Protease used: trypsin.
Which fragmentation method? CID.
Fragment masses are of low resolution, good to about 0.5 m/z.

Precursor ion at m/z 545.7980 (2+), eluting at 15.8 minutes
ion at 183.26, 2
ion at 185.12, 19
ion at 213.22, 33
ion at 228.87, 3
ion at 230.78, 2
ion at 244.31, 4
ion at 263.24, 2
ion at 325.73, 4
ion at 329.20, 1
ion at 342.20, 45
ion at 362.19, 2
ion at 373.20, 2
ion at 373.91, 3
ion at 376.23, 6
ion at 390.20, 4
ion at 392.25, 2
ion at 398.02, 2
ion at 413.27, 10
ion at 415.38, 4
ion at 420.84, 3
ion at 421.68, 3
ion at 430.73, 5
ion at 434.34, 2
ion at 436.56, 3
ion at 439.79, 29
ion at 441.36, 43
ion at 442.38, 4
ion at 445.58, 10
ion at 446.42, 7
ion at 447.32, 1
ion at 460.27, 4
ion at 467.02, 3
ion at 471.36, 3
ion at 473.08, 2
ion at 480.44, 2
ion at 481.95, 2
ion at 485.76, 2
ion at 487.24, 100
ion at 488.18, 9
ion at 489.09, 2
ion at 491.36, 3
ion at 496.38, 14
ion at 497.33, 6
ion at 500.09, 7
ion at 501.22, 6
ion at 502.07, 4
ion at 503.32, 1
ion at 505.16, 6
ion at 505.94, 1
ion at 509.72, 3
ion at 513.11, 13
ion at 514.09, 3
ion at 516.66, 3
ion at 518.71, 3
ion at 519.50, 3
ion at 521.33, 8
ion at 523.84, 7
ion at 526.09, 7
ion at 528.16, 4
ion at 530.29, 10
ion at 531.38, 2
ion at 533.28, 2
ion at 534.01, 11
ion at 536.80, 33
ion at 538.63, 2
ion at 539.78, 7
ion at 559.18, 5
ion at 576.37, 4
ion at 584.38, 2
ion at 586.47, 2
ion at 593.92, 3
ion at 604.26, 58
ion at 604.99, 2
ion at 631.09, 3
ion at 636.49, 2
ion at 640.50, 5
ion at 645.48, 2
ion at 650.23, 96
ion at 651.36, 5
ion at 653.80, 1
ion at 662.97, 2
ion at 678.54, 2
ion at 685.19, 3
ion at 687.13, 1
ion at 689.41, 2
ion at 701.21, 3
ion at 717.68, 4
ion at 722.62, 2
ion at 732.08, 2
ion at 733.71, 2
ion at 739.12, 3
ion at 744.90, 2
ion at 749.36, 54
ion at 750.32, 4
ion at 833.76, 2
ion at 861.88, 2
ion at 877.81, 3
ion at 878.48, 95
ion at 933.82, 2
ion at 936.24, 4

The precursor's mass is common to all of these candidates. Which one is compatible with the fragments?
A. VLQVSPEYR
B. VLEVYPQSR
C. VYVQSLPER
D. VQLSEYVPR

B

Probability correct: 99%
Interpreted peaks: a2 at 185.12, b2 at 213.22, b3 at 342.20, y3 at 390.20, a4 at 413.27, y7²⁺ at 439.79, b4 at 441.36, b4+i at 442.38, y4 at 487.24, y4+i at 488.18, y8²⁺ at 496.38, prec-H2O²⁺ at 536.80, b5 at 604.26, y5 at 650.23, y5+i at 651.36, y6 at 749.36, y6+i at 750.32, y7 at 878.48